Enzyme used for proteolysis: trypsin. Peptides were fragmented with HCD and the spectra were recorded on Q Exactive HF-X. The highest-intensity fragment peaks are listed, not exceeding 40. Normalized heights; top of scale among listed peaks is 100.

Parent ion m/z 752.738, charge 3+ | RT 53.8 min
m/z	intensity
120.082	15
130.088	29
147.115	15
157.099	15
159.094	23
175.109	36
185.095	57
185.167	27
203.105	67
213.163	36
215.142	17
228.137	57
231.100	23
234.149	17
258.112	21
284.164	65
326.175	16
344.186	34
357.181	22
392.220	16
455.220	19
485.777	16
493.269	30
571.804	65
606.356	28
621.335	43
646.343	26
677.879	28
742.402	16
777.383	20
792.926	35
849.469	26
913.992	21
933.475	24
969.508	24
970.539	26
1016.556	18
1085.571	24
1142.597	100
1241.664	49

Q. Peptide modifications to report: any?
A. Yes. On the peptide: deamidation on N12.

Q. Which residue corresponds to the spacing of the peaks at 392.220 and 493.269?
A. The gap amounts to 101.049; the matching residue is threonine (T) at residue mass 101.048.

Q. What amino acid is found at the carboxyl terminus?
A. Lysine [K].

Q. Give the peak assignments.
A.
- y1 +K, 147.115
- y2 +S, 234.149
- y4 +SA, 392.220
- y5 +T, 493.269
- y6 +I, 606.356
- y9 +NHI, 970.539
- y9^2+, 485.777
- y10 +N(deam), 1085.571
- y11 +G, 1142.597
- y11^2+, 571.804
- y12 +V, 1241.664
- y12^2+, 621.335
- y13^2+ +I, 677.879
- y14^2+ +E, 742.402
- y15^2+ +T, 792.926
- y16^2+ +L, 849.469
- y17^2+ +E, 913.992
- b2 +TT, 203.105
- y1-17, 130.088
- y18-17^2+, 969.508
- b2-18, 185.095
- b3-18, 284.164
- a2, 175.109
- int VG, 157.099
- int IV-28, 185.167
- int IV, 213.163
- int LT, 215.142
- int VQ, 228.137
- int TE, 231.100
- int QE, 258.112
- int ELT-18, 326.175
- int ELT, 344.186
- int VQE, 357.181

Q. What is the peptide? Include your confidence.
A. TTVQELTEIVGN(deam)NHIITSASK
Match confidence: very likely

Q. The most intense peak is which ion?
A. The identity of the m/z 1142.597 peak is y11: the last 11 residues (GNNHIITSASK), charge 1+.

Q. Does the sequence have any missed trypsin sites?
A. None were missed.

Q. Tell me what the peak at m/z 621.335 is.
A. m/z 621.335 = y12^2+; the last 12 residues (VGNNHIITSASK), charge 2+.

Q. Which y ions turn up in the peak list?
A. y1, y2, y4, y5, y6, y9, y10, y11, y12, y13, y14, y15, y16 and y17.